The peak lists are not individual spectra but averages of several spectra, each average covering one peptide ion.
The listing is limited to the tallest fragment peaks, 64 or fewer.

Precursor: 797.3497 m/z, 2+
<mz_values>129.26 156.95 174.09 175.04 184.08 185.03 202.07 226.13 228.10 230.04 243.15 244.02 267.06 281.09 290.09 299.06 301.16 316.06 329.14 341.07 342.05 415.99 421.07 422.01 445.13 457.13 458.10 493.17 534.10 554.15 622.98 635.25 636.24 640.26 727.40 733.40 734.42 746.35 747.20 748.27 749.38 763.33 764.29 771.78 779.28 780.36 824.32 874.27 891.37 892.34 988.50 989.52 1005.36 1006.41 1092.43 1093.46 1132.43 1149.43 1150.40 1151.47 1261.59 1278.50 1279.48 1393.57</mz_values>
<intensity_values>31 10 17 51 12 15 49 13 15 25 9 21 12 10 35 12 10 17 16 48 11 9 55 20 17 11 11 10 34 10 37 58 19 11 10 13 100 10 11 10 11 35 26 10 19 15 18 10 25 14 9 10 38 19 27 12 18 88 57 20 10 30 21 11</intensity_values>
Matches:
1. NSNEGSNQQTLMDR (0.99)
Molecular formula: C60H100N22O27S
Share of listed intensity explained: 56%
Order taken from the database: N1-S2
Matched peaks: {"y1-H2O+": 156.95, "a2+": 174.09, "y1+": 175.04, "b2-H2O+": 184.08, "b2-NH3+": 185.03, "b2+": 202.07, "y2+": 290.09, "b3-NH3+": 299.06, "b3+": 316.06, "y3+": 421.07, "y3+ 13C": 422.01, "b4+": 445.13, "y4+": 534.10, "y5+": 635.25, "y5+ 13C": 636.24, "y6-NH3+": 746.35, "y6+": 763.33, "y7+": 891.37, "y7+ 13C": 892.34, "y8+": 1005.36, "y8+ 13C": 1006.41, "y9+": 1092.43, "y9+ 13C": 1093.46, "y10-NH3+": 1132.43, "y10+": 1149.43, "y10+ 13C": 1150.40, "y11+": 1278.50, "y11+ 13C": 1279.48}

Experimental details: Species of origin: Zea mays. Precursors were fragmented using HCD. Fragment masses are of low resolution, good to about 0.5 m/z.